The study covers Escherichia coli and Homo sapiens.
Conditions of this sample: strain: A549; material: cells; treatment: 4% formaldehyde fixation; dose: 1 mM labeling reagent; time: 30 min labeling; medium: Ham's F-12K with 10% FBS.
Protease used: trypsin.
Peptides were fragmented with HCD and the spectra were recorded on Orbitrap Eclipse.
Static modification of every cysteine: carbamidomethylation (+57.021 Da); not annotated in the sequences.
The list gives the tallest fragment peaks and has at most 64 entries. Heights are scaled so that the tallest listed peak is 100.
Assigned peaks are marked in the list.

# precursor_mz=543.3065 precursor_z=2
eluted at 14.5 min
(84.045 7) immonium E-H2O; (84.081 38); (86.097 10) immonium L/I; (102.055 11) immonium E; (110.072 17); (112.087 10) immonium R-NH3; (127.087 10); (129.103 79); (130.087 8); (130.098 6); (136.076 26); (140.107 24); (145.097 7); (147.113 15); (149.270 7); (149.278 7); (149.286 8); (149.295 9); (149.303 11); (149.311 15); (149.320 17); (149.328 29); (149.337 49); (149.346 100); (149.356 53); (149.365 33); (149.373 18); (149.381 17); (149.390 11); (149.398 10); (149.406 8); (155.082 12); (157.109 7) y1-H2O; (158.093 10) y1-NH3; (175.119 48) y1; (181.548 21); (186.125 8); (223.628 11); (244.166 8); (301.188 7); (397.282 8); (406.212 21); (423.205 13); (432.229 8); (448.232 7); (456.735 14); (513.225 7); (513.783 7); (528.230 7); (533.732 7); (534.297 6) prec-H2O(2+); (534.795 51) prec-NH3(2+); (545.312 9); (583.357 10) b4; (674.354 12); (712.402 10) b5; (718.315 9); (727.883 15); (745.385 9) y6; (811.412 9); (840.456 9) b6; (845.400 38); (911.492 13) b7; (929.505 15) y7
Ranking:
- RK[+56.0262]LEEQAR, probability 75%
Observed mass: 1084.598 Da